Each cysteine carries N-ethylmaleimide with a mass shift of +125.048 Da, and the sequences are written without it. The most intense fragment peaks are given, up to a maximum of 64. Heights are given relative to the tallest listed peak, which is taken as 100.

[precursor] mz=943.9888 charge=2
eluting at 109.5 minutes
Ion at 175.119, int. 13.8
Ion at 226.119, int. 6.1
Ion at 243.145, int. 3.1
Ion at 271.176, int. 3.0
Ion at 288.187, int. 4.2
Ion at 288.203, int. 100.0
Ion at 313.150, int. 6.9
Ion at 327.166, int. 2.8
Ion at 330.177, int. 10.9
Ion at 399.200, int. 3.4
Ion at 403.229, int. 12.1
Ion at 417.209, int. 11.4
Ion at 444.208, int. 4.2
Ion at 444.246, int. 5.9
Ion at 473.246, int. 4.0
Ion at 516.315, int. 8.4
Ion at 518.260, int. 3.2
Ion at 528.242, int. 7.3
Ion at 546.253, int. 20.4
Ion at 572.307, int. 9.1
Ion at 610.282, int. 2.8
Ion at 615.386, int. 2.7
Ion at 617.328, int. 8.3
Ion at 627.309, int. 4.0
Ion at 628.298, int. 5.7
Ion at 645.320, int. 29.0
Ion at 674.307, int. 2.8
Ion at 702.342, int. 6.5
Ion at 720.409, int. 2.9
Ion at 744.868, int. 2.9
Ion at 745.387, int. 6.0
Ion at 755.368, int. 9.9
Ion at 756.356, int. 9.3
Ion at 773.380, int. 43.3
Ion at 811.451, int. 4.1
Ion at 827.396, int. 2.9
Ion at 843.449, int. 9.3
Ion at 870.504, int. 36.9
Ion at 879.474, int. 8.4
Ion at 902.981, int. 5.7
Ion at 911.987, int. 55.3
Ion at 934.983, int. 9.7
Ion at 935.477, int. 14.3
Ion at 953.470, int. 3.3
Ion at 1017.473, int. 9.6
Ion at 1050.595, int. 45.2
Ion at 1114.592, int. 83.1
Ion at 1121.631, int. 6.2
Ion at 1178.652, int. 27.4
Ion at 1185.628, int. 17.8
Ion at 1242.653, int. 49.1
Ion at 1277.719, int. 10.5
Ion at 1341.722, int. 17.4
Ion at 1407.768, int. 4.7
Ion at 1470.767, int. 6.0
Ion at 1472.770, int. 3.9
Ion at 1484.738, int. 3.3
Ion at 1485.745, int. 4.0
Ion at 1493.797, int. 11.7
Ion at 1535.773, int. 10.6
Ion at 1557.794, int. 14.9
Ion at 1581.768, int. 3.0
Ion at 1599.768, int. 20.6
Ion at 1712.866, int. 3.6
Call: SNKSEVGAPM(ox)PGTVIDIR (prob. 0.99)
Monoisotopic mass: 1885.9568 Da
Precursor mass error: +3.3 ppm
Intensity explained: 93%
Bond coverage: 13 of 17
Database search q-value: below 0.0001
Observed mass: 1885.963 Da
Residues the ladder does not order: S1-N2, P9-M10, P11-T13
Marked peaks: 175.119 y1; 226.119 int(GAP); 243.145 int(NK); 271.176 y2-17; 288.203 y2; 313.150 b3-17; 330.177 b3; 399.200 b4-18; 403.229 y3; 417.209 b4; 444.246 int(KSEV); 516.315 y4; 518.260 a5; 528.242 b5-18; 546.253 b5; 615.386 y5; 617.328 a6; 627.309 b6-18; 628.298 b6-17; 645.320 b6; 702.342 b7; 745.387 a8; 755.368 b8-18; 756.356 b8-17; 773.380 b8; 811.451 y16-64^2; 843.449 y16^2; 870.504 y8; 911.987 p-64^2; 934.983 p-18^2; 935.477 p-17^2; 953.470 b10-64; 1017.473 b10; 1050.595 y10-64; 1114.592 y10; 1121.631 y11-64; 1178.652 y12-64; 1185.628 y11; 1242.653 y12; 1277.719 y13-64; 1341.722 y13; 1470.767 y14; 1484.738 b15; 1485.745 b15 iso1; 1493.797 y15-64; 1535.773 b16-64; 1557.794 y15; 1581.768 b16-18; 1599.768 b16; 1712.866 b17

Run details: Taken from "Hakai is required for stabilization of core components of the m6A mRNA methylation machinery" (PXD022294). Derived from Drosophila melanogaster. Sample conditions: strain: S2R+; material: cells; genotype: control knockdown (lacZ dsRNA). Proteins were cut into peptides with trypsin. Note that the data were acquired on Q Exactive Plus with HCD fragmentation.